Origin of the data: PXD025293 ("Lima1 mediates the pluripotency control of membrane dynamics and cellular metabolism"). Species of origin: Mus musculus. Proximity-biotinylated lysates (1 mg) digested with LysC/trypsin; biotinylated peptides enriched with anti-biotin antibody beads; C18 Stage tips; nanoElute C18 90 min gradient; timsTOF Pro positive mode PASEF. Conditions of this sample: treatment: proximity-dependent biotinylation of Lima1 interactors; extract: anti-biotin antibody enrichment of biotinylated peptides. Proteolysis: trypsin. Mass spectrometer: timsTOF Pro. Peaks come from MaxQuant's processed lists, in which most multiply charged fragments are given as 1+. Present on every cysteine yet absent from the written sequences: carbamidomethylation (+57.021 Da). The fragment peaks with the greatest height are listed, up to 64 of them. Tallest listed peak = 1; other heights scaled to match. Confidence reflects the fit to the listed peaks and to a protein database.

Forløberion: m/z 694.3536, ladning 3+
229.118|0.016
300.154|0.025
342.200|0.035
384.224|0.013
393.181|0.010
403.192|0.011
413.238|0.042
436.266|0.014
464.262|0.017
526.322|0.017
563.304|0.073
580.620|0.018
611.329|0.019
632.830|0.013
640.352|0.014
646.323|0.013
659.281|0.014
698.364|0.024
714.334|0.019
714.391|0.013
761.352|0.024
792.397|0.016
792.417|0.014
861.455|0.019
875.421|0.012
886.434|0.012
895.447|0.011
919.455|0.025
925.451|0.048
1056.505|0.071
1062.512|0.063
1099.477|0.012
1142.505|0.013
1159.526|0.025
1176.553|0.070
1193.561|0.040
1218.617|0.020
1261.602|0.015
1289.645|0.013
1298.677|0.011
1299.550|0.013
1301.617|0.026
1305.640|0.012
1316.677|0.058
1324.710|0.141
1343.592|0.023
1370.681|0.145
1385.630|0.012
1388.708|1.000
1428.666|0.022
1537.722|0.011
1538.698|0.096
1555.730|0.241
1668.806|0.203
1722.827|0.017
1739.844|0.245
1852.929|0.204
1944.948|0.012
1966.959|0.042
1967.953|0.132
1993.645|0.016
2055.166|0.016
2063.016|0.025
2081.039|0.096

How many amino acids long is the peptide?
Residue count: 18.

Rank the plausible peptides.
LDLAIQAYHHQNNPHGPR
Confidence: secure

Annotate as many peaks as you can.
229.118 b2
300.154 int. DLA
342.200 b3
384.224 int. AIQA
413.238 b4
526.322 b5
563.304 y5
580.620 y15+++
714.334 y12++
919.455 y8
1056.505 y9
1193.561 y10
1538.698 y13-NH3
1555.730 y13
1668.806 y14
1722.827 y15-NH3
1739.844 y15
1852.929 y16
1967.953 y17
2081.039 prec